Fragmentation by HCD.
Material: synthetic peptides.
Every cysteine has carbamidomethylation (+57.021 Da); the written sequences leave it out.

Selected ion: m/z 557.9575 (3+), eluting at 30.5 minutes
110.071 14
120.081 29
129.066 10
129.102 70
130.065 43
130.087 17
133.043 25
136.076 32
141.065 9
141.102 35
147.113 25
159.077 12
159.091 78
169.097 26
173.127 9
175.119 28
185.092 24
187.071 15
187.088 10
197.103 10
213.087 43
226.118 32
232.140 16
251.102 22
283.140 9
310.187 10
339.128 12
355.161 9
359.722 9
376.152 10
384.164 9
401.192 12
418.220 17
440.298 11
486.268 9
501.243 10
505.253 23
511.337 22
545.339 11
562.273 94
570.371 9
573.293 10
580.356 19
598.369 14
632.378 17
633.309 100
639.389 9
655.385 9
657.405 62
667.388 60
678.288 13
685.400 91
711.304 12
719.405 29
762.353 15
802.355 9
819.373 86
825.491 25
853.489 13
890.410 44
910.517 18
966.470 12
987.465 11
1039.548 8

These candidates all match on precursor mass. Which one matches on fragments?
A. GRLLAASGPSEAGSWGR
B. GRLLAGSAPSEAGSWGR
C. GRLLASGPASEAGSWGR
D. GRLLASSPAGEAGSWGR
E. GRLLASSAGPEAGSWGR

Option D.

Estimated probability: 99%
Matched peaks: 175.119 = y(1), 232.140 = y(2), 418.220 = y(3), 505.253 = y(4), 562.273 = y(5), 633.309 = y(6), 762.353 = y(7), 819.373 = y(8), 890.410 = y(9), 987.465 = y(10), 440.298 = b(4), 511.337 = b(5), 598.369 = b(6), 685.400 = b(7), 853.489 = b(9), 910.517 = b(10), 1039.548 = b(11), 401.192 = y(3)-NH3, 802.355 = y(8)-NH3, 197.103 = b(2)-NH3, 310.187 = b(3)-NH3, 580.356 = b(6)-H2O, 667.388 = b(7)-H2O, 570.371 = a(6), 657.405 = a(7), 825.491 = a(9), 129.066 = internal AG, 141.065 = internal AS-H2O, 141.102 = internal PA-CO, 159.077 = internal AS, 169.097 = internal PA, 185.092 = internal SP, 187.071 = internal GE, 226.118 = internal PAG, 355.161 = internal PAGE, 159.091 = imm(W)